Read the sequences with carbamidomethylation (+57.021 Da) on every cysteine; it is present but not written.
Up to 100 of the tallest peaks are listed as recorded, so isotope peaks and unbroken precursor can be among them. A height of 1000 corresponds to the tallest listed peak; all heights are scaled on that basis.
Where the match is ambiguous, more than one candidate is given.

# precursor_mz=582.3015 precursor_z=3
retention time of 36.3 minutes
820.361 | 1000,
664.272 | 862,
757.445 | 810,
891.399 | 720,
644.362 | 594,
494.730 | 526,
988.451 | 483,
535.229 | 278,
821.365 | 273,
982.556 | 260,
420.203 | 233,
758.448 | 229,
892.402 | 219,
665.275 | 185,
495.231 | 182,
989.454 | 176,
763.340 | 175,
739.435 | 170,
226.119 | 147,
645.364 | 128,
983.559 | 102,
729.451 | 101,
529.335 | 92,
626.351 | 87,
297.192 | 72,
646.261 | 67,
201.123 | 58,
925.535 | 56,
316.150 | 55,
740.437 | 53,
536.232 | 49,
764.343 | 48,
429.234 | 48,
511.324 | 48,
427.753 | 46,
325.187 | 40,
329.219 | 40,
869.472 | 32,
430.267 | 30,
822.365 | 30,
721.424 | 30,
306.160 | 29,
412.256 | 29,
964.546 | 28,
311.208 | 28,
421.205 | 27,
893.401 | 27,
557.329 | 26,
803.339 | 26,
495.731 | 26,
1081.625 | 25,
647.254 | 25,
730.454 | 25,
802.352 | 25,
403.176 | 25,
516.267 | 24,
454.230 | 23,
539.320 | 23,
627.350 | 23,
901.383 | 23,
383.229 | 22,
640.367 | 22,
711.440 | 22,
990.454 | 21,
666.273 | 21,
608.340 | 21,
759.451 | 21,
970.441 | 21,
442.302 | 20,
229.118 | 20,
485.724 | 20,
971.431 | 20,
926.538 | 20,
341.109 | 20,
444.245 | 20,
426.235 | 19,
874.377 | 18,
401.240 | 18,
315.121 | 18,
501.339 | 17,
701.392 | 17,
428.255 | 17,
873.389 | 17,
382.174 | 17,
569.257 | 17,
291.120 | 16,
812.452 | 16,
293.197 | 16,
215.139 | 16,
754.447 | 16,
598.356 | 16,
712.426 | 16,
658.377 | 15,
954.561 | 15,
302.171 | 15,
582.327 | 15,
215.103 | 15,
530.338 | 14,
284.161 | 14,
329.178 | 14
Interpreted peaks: 306.160 [y2], 420.203 [y3], 535.229 [y4], 664.272 [y5], 763.340 [y6], 382.174 [y6++], 820.361 [y7], 891.399 [y8], 988.451 [y9], 494.730 [y9++], 329.219 [b3], 430.267 [b4], 529.335 [b5], 644.362 [b6], 757.445 [b7], 427.753 [b8++], 925.535 [b9], 982.556 [b10], 1081.625 [b11], 403.176 [y3-NH3], 646.261 [y5-H2O], 802.352 [y7-H2O], 803.339 [y7-NH3], 873.389 [y8-H2O], 874.377 [y8-NH3], 970.441 [y9-H2O], 971.431 [y9-NH3], 485.724 [y9-H2O++], 311.208 [b3-H2O], 412.256 [b4-H2O], 511.324 [b5-H2O], 626.351 [b6-H2O], 739.435 [b7-H2O], 964.546 [b10-H2O], 501.339 [a5], 729.451 [a7], 954.561 [a10], 201.123 [int SI], 215.103 [int VD], 215.139 [int IT], 226.119 [int PAG], 229.118 [int DI], 284.161 [int SIT-H2O], 302.171 [int SIT], 316.150 [int TVD], 325.187 [int PAGV], 401.240 [int SITV], 429.234 [int ITVD], 454.230 [int PAGVE], 569.257 [int PAGVED], 421.205 [y3 isotope], 428.255 [b8++ isotope], 495.231 [y9++ isotope], 495.731 [y9++ 2nd isotope], 530.338 [b5 isotope], 536.232 [y4 isotope], 627.350 [b6-H2O isotope], 645.364 [b6 isotope], 665.275 [y5 isotope], 666.273 [y5 2nd isotope], 730.454 [a7 isotope], 740.437 [b7-H2O isotope], 758.448 [b7 isotope], 759.451 [b7 2nd isotope], 764.343 [y6 isotope], 821.365 [y7 isotope], 822.365 [y7 2nd isotope], 892.402 [y8 isotope], 893.401 [y8 2nd isotope], 926.538 [b9 isotope], 983.559 [b10 isotope], 989.454 [y9 isotope], 990.454 [y9 2nd isotope]
Best candidate: KSITVDIPAGVEDNMR
Estimated confidence: 99%
Mods: none; Chemical formula: C73H125N21O26S; Monoisotopic mass: 1743.8825 Da; Error: +0.1 ppm; Share of listed intensity explained: 94%; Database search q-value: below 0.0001; Organism: Chaetomium thermophilum

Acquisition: Sample species: Thermochaetoides thermophila. Experimental condition: material: purified mitochondrial complex I. The peptides come from proteins digested with trypsin. Fragmentation by HCD; spectra measured on Orbitrap Fusion Lumos.